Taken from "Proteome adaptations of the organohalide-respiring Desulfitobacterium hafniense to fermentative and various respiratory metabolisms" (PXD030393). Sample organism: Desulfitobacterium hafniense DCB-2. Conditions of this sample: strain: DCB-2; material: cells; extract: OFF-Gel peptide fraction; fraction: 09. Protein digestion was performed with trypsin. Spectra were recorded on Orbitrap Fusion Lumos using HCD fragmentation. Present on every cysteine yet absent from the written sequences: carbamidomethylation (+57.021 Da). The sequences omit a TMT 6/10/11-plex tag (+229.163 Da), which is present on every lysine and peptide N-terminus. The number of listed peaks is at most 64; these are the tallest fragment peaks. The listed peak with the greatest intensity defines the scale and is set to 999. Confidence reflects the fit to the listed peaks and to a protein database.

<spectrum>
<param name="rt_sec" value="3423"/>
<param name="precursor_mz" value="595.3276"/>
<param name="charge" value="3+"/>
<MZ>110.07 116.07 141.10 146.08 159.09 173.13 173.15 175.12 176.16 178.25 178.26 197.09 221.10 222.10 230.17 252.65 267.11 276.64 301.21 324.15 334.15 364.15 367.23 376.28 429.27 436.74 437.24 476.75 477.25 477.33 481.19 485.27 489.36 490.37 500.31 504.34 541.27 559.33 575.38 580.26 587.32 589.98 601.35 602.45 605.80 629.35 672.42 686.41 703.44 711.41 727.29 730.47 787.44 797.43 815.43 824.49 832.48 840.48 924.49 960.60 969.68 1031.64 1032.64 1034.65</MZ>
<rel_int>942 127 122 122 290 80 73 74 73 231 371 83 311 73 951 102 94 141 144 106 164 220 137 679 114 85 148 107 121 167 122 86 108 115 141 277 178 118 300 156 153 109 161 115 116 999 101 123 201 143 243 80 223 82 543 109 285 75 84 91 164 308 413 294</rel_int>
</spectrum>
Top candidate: AQAEWHEQAQK
Confidence: 99%
PTMs: only the fixed ones; Elemental formula: C73[13C]8H124N20[15N]2O23; Calculated mass: 1782.9419 Da; Precursor error: +10.7 ppm; Intensity explained: 53%; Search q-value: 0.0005; Organism: Desulfitobacterium hafniense; Neutral mass: 1782.961 Da
Assigned peaks: immonium H (110.07) | immonium W (159.09) | whole tag (230.17) | internal HE (267.11) | b1 (301.21) | internal WH (324.15) | y1 (376.28) | b2 (429.27) | b6(2+) (476.75) | b6(2+) iso1 (477.25) | y6(2+) (485.27) | b3 (500.31) | y2 (504.34) | b7(2+) (541.27) | y3 (575.38) | a4 (601.35) | b4 (629.35) | y4-17 (686.41) | y4 (703.44) | a5 (787.44) | b5 (815.43) | y5 (832.48)